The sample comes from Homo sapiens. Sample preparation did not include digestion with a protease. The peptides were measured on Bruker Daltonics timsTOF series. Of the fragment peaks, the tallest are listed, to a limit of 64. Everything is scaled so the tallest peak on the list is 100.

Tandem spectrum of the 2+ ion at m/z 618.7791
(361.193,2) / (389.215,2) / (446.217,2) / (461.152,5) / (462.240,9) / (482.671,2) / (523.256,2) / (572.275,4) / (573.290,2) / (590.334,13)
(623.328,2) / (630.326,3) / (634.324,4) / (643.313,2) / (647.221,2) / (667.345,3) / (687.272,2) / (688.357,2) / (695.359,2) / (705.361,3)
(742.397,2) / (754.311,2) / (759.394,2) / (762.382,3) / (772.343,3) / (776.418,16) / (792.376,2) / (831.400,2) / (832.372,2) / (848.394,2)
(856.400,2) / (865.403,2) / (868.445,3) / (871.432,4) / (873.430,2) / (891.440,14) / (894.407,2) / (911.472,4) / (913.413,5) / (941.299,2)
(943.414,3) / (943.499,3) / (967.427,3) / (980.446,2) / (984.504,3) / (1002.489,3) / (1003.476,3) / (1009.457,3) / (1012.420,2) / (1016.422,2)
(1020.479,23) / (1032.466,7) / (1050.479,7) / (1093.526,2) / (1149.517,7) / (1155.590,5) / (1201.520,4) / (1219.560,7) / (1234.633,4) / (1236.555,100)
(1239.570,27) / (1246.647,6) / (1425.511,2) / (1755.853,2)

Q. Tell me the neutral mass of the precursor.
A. (m/z − 1.00728) × 2 = 1235.544 Da.

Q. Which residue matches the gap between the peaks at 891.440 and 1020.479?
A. It works out to 129.039, which fits glutamate (E) (residue mass 129.043).

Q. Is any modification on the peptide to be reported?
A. No reportable modification.

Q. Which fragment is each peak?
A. 361.193 [y2 +RW], 462.240 [y3 +T], 590.334 [y4 +K], 776.418 [y5 +W], 891.440 [y6 +D], 446.217 [y6 2+], 1020.479 [y7 +E], 1149.517 [y8 +E], 461.152 [b4], 647.221 [b5 +W], 1032.466 [b8 +KTR], 759.394 [y5-NH3], 873.430 [y6-H2O], 1236.555 [prec]

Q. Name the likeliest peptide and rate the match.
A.
  SEEDWKTRW: secure, 99%

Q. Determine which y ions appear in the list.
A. y2, y3, y4, y5, y6, y7 and y8.